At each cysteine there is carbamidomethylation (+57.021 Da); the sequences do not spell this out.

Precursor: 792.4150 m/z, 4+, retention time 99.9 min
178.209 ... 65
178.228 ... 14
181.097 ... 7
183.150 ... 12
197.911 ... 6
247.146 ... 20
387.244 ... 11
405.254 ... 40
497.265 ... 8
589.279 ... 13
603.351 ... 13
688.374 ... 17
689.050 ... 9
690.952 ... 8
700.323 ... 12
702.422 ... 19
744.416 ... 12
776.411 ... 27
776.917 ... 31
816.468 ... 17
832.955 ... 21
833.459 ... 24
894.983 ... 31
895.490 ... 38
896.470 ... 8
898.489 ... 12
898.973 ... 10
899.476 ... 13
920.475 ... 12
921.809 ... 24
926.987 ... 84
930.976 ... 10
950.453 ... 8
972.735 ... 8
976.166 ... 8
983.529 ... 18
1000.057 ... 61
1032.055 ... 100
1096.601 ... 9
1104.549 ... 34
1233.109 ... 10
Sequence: KIYPTVNCQPLGMISLM[Oxidation]KRPP[Oxidation]GFSPFR
How sure: likely
Close rivals: KIYPTVNCQPLGMISLM[Oxidation]KRP[Oxidation]PGFSPFR (long shot); KIYPTVNCQPLGMISLM[Oxidation]KRPPGFSP[Oxidation]FR (long shot)
From protein: Cystatin kininogen-type domain-containing protein (KNG1, G7MK69) | Location: 363-389 | Species: Macaca mulatta | Observed mass: 3165.631 Da
Fragment annotation (best match): {"b3-H2O": 387.24, "b3": 405.25, "b5": 603.35, "y18+++": 688.37, "b6": 702.42, "y13-CH4SO++": 744.42, "y13++": 776.41, "y13++ isotope": 776.92, "b7": 816.47, "y14++": 832.96, "y14++ isotope": 833.46, "y16-CH4SO++": 894.98, "y16-CH4SO++ isotope": 895.49, "y15++": 898.49, "b16-H2O++": 899.48, "y8": 920.48, "y16++": 926.99, "y17++": 983.53, "y18-CH4SO++": 1000.06, "y18++": 1032.06, "b9": 1104.55, "y21++": 1233.11}

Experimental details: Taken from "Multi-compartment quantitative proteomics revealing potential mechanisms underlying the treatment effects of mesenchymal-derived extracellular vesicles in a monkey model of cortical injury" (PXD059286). The sample was prepared from Macaca mulatta. Sample conditions: material: depleted plasma; health: cortical injury of primary motor cortex; time: 14 days after injury (before second infusion). Proteolysis: trypsin. Instrument used: Orbitrap Fusion Lumos. Fragmentation used: HCD.